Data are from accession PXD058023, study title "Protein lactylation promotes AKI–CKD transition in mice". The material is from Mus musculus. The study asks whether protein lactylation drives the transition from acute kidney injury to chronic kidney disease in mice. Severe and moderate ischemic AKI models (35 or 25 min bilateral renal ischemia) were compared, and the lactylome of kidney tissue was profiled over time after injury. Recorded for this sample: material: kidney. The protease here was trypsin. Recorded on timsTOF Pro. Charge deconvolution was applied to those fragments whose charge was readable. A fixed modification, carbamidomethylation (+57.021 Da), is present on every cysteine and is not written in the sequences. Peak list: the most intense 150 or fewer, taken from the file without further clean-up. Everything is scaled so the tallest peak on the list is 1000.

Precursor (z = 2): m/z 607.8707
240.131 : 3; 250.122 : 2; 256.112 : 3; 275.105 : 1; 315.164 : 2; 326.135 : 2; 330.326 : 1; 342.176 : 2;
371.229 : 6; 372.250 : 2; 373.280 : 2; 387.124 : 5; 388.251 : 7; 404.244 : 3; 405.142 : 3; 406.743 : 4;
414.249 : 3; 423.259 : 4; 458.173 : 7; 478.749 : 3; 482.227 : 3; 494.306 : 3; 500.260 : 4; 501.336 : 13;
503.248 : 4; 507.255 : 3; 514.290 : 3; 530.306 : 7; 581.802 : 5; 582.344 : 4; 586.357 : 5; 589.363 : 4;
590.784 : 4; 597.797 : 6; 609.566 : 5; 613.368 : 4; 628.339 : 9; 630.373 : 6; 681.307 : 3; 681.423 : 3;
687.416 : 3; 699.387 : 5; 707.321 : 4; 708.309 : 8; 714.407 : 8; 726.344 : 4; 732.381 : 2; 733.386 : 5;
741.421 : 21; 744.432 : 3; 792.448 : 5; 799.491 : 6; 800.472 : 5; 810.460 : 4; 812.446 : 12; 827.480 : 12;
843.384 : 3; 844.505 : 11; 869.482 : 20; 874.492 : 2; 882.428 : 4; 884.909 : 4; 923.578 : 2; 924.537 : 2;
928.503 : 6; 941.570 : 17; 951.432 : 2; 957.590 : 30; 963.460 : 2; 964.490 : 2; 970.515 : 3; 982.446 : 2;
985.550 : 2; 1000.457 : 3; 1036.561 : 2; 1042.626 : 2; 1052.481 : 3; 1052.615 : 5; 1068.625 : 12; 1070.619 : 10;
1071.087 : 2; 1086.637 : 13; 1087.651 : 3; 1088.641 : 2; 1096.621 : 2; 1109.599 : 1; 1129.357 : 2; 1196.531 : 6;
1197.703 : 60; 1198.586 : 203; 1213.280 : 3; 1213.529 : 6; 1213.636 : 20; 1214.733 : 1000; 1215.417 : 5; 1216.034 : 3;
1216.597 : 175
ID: KELK[+86.0368]ELIQK - 40% / none of these - 60%
Neutral mass: 1213.727 Da
Matched peaks: 388.251 [y3] | 501.336 [y4] | 630.373 [y5] | 844.505 [y6] | 957.590 [y7] | 1086.637 [y8] | 371.229 [b3] | 714.407 [b5] | 827.480 [b6] | 414.249 [b6++] | 1068.625 [b8] | 240.131 [b2-H2O] | 810.460 [b6-NH3] | 799.491 [a6] | 1214.733 [p]